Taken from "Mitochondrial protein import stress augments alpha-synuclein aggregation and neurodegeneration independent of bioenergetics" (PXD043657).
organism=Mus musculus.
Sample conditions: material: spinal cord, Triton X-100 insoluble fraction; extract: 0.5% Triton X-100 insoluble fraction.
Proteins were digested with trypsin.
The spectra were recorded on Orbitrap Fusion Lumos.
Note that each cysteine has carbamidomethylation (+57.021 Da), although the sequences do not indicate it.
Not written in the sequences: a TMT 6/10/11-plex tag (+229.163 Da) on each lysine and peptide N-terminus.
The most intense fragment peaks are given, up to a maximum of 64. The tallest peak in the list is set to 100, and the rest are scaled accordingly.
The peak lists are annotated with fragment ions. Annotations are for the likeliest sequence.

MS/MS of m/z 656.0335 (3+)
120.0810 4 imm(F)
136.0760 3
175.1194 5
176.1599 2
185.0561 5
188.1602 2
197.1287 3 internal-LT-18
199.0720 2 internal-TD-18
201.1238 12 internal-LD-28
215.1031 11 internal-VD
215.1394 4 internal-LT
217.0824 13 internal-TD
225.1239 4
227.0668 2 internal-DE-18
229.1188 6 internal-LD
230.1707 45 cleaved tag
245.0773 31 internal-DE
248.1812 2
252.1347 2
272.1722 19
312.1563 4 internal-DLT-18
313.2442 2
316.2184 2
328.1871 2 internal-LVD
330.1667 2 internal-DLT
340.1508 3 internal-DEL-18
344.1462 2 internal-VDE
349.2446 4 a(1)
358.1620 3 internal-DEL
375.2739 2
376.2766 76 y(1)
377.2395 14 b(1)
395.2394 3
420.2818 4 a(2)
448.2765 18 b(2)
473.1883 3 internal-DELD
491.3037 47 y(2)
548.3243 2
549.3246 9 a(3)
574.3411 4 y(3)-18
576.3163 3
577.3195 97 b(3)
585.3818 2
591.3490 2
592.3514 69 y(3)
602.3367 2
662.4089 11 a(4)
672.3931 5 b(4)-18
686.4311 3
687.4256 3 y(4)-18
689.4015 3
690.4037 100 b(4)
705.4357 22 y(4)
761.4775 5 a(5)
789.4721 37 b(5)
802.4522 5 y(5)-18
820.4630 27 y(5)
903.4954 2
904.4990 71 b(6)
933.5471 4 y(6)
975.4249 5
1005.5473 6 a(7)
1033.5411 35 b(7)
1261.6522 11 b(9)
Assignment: FAELVDELDLTDK
Estimated probability: 99%
PTMs: only the fixed ones
Elemental formula: C83[13C]8H146N16[15N]2O29
Theoretical neutral mass: 1965.0712 Da
Matched intensity: 92%
Bonds covered: 12 of 12
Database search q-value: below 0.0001
Observed mass: 1965.079 Da
Stretches of unproven order: none